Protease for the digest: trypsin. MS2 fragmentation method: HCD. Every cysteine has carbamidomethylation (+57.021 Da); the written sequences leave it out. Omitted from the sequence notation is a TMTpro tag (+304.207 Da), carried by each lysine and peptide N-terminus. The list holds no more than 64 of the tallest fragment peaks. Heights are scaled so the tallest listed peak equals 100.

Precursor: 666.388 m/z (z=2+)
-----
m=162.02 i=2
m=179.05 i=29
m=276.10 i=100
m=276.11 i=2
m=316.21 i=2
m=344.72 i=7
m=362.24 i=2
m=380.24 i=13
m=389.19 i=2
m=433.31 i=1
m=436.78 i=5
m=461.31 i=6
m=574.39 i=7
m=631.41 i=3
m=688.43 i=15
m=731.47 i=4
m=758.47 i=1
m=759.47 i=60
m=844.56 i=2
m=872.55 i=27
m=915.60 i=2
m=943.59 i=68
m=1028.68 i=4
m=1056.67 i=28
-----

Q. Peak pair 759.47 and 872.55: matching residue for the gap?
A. The peaks are 113.08 apart, matching leucine or isoleucine (L/I) with residue mass 113.08.

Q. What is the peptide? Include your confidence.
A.
#1 GVLGGALAIPC, 99%

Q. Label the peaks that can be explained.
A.
mz,ion
179.05,y1
276.10,y2
362.24,b1
389.19,y3
433.31,a2
461.31,b2
574.39,b3
631.41,b4
688.43,b5
731.47,a6
759.47,b6
844.56,a7
872.55,b7
915.60,a8
943.59,b8
1028.68,a9
1056.67,b9

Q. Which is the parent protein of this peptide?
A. Brevican core protein (Bcan, Q61361), residues 46 to 56.

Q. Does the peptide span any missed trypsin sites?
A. No missed cleavages.

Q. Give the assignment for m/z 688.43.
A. The peak at m/z 688.43 is assigned to b5, which represents the first 5 residues (GVLGG), charge 1+.

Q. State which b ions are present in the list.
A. b1, b2, b3, b4, b5, b6, b7, b8 and b9.